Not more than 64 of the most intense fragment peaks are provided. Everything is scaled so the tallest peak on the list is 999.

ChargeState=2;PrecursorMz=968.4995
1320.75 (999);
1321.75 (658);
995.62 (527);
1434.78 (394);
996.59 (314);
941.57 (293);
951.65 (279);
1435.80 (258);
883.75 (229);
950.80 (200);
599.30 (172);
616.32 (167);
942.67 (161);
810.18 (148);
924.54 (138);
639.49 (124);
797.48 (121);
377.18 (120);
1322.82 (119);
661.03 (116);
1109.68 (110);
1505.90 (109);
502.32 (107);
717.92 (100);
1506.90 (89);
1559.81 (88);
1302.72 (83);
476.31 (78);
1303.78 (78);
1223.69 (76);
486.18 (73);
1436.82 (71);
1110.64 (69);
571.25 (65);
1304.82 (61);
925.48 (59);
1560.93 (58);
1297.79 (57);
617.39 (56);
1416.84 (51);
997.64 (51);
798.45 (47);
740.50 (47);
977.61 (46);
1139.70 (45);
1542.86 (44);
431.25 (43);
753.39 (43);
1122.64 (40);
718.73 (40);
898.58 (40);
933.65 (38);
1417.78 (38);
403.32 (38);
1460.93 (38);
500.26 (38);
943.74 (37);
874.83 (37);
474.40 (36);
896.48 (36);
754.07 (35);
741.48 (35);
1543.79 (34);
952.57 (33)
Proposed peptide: AVFIANPNNPTGTYVTTR (very high)
Modifications: none; Formula: C86H134N24O27; Calculated mass: 1934.9850 Da; Precursor mass error: -0.3 ppm; Bonds covered: 14 of 17
Fragment assignments:
y3	377.18
a4	403.32
b4	431.25
a5	474.40
y4	476.31
b5	502.32
b6-NH3	599.30
b6	616.32
b6 13C	617.39
y5	639.49
y12^2+	661.03
y13^2+	717.92
y6	740.50
y14^2+	753.39
y7	797.48
y7 13C	798.45
y15^2+	810.18
y16^2+	883.75
y8	898.58
b9-NH3	924.54
b9-NH3 13C	925.48
b9	941.57
b9 13C	942.67
y9-H2O	977.61
y9	995.62
y9 13C	996.59
y10	1109.68
y10 13C	1110.64
b11-NH3	1122.64
b11	1139.70
y11	1223.69
b13	1297.79
y12-H2O	1302.72
y12	1320.75
y12 13C	1321.75
y13-H2O	1416.84
y13	1434.78
y13 13C	1435.80
b14	1460.93
y14	1505.90
y14 13C	1506.90
b15-NH3	1542.86
b15-NH3 13C	1543.79
b15	1559.81
b15 13C	1560.93

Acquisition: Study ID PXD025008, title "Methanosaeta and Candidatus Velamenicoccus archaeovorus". Experimental condition: run type: fraction series; organism: Methanosaeta and Candidatus Velamenicoccus archaeovorus (enrichment culture); material: cells; medium: methanogenic medium with limonene as carbon source; extract: 10 000 S pellet (10kS cells); fraction: gel slice 01. enzyme=trypsin. Mass spectrometer LTQ Orbitrap Velos, fragmentation CID. Expect fragment mass errors of up to 0.5 m/z.